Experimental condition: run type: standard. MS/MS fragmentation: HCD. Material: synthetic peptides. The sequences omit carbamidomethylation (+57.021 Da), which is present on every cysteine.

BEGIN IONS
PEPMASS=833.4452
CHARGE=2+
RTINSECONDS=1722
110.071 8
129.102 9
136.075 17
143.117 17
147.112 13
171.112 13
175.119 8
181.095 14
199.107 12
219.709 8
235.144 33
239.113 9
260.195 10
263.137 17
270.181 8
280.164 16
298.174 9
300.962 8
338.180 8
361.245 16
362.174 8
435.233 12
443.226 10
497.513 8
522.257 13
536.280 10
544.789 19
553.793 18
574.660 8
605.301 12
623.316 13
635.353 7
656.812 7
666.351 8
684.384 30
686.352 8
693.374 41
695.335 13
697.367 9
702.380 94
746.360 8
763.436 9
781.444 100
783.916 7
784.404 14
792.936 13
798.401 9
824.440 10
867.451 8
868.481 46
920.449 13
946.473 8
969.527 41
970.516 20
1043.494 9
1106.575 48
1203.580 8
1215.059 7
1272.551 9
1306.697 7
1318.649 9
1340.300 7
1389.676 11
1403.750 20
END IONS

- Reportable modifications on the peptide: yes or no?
  None to report.

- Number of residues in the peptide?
  Number of residues: 15.

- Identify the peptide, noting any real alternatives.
  VYPTVHTSPPPETLK
Certainty: confident

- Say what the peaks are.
  - 110.07: immonium H
- 129.10: y1-H2O
- 136.08: immonium Y
- 147.11: y1
- 171.11: PT-CO internal
- 181.10: PT-H2O internal
- 199.11: PT internal
- 235.14: a2
- 239.11: HT internal
- 260.20: y2
- 263.14: b2
- 280.16: PTV-H2O internal
- 298.17: PTV internal
- 338.18: TVH internal
- 361.25: y3
- 435.23: PTVH internal
- 443.23: b8^2
- 522.26: PPPET internal
- 536.28: PTVHT internal
- 544.79: y10-H2O^2
- 553.79: y10^2
- 623.32: PTVHTS internal
- 684.38: y6
- 693.37: y13-H2O^2
- 697.37: b6
- 702.38: y13^2
- 763.44: y7-H2O
- 781.44: y7
- 783.92: y14^2
- 798.40: b7
- 824.44: precursor-H2O^2
- 867.45: b8-H2O
- 868.48: y8
- 969.53: y9
- 1106.58: y10
- 1306.70: y12
- 1403.75: y13

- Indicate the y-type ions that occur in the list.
  y1, y2, y3, y6, y7, y8, y9, y10, y12, y13 and y14.

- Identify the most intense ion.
  That peak, m/z 781.444, is y7: the last 7 residues (PPPETLK), charge 1+.